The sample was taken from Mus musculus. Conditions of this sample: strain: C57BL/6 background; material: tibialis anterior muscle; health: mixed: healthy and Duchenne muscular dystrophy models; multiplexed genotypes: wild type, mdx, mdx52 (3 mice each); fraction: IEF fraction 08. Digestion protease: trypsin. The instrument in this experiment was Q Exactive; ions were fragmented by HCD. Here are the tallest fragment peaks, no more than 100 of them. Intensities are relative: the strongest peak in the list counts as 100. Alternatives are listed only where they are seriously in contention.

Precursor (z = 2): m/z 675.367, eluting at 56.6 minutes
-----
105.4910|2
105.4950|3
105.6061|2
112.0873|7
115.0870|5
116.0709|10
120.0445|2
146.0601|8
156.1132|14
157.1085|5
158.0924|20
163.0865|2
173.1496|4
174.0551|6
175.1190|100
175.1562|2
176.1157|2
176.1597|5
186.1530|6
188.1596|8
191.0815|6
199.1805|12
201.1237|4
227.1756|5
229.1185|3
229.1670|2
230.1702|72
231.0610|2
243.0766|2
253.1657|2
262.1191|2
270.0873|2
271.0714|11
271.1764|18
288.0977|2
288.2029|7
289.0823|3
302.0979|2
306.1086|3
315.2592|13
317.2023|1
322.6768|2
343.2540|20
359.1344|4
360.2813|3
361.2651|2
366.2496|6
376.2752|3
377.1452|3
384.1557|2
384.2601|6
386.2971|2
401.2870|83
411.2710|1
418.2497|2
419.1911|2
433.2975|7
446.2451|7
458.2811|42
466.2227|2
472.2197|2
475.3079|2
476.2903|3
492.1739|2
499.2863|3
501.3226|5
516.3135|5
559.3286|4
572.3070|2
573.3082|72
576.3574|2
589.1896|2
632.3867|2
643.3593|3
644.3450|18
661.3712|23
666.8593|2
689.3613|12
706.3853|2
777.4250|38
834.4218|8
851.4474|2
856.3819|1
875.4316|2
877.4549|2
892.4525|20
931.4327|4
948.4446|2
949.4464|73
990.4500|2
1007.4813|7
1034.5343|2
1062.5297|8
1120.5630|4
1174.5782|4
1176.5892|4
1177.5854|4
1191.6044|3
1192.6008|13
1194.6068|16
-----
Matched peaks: 112.09: R-NH3 immonium | 157.11: y1-H2O+ | 158.09: y1-NH3+ | 175.12: y1+ | 199.18: LL-CO internal | 201.12: DL-CO internal | 227.18: LL internal | 229.12: DL internal | 230.17: tag ion | 231.06: DD internal | 262.12: AW(+3.99) internal | 271.18: y2-NH3+ | 288.20: y2+ | 302.10: DDA internal | 306.11: W(+3.99)D internal | 315.26: a1+ | 343.25: b1+ | 377.15: DAW(+3.99) internal | 384.26: y3-NH3+ | 401.29: y3+ | 419.19: W(+3.99)DL internal | 458.28: b2+ | 492.17: DDAW(+3.99) internal | 499.29: y4-NH3+ | 516.31: y4+ | 573.31: b3+ | 644.35: b4+ | 666.86: parent-NH3++ | 689.36: y5-NH3+ | 706.39: y5+ | 777.43: y6+ | 834.42: b5+ | 875.43: y7-NH3+ | 892.45: y7+ | 931.43: b6-H2O+ | 949.45: b6+ | 990.45: y8-NH3+ | 1007.48: y8+ | 1034.53: a7+ | 1062.53: b7+
Peptide matches: {"(+229.16)-LDDAW(+3.99)DLLR": "90%"}
PTMs: a TMT 6/10/11-plex tag on the N-terminus and oxidation to kynurenine on W5
Molecular formula: C57[13C]4H97N14[15N]O19
Calculated mass: 1348.7190 Da
Matched intensity: 73%
From protein: Laminin subunit alpha-2 (Lama2, Q60675)
Species: Mus musculus
Measured neutral mass: 1348.719 Da
Order not fixed by the main ion series: none